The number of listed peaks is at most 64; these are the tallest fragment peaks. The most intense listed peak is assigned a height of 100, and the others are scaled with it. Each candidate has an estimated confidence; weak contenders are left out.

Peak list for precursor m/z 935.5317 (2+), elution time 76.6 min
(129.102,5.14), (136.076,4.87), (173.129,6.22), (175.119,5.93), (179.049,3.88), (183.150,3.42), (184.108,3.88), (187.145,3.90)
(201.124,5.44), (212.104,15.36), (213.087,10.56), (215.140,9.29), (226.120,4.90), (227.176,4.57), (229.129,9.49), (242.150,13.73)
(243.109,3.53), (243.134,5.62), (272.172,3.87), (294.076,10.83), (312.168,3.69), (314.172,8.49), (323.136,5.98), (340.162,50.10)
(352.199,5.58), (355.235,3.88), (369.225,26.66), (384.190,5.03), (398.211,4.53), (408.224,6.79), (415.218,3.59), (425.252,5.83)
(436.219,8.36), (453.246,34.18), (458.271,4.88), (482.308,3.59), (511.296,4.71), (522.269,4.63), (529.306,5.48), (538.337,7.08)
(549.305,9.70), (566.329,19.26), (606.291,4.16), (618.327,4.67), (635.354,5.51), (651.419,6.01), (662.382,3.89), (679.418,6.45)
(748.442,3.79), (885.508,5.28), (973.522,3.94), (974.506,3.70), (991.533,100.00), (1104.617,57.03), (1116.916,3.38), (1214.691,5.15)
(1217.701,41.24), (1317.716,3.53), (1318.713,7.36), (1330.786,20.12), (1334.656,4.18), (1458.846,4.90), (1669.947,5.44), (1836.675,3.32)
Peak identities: y1 +R 175.119, y2 +P 272.172, y3 +P 369.225, y4 +L 482.308, y10 991.533, y11 +L 1104.617, y12 +L 1217.701, y13 +L 1330.786, y14 +Q 1458.846, y16 +PN 1669.947, b2 +SI 201.124, y3-NH3 352.199, y10-H2O 973.522, y10-NH3 974.506, b5-H2O 522.269, b6-H2O 635.354, b7-H2O 748.442, a2 173.129, internal-PN-CO 184.108, internal-PN 212.104, internal-LL 227.176, internal-QL 242.150, internal-NQ 243.109, internal-PNQ 340.162, internal-QLL 355.235, internal-IPNQ 453.246, internal-PNQLL 566.329, internal-PNQLLL 679.418
Top candidate: SIPNQLLLGPGPSNLPPR
Assignment confidence: 0.99
Other candidates: none found
Mods: none
Elemental formula: C84H140N24O24
From protein: Alanine--glyoxylate aminotransferase (AGXT, P21549)
Residues: 19-36
Taxon: Homo sapiens

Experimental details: Derived from Homo sapiens. The sample: clinical group: histologically normal; time: fetal; material: liver; extract: basic reversed-phase peptide fractionation; method: basic reversed-phase fractionation, LTQ Orbitrap Elite; fraction: 02. These are HCD spectra.